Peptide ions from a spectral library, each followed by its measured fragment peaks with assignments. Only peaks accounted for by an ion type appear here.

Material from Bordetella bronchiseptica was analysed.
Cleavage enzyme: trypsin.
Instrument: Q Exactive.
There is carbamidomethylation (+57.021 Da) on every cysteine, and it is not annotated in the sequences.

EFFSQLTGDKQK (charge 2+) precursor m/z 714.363
101.072 36 Imm-Q
102.055 4 a1
120.081 100 Imm-F
129.103 63 y1-H2O
130.087 16 y1-NH3
147.113 24 y1
187.145 4 internal LT-CO
197.129 4 internal LT-H2O
207.113 7 internal FS-CO
215.139 5 internal LT
216.098 10 internal SQ
235.108 5 internal FS
249.124 66 a2
257.161 6 y2-H2O
258.144 8 y2-NH3
259.108 11 b2-H2O
274.104 4 internal TGD
275.171 7 y2
277.118 32 b2
363.165 5 internal FSQ
402.198 5 internal TGDK
403.267 13 y3
406.177 9 b3-H2O
424.186 4 b3
493.209 6 b4-H2O
575.315 14 y5
676.363 26 y6
789.448 18 y7
900.484 6 y8-NH3
917.505 5 y8
1004.539 20 y9
1151.607 10 y10
Posterior probability: 99%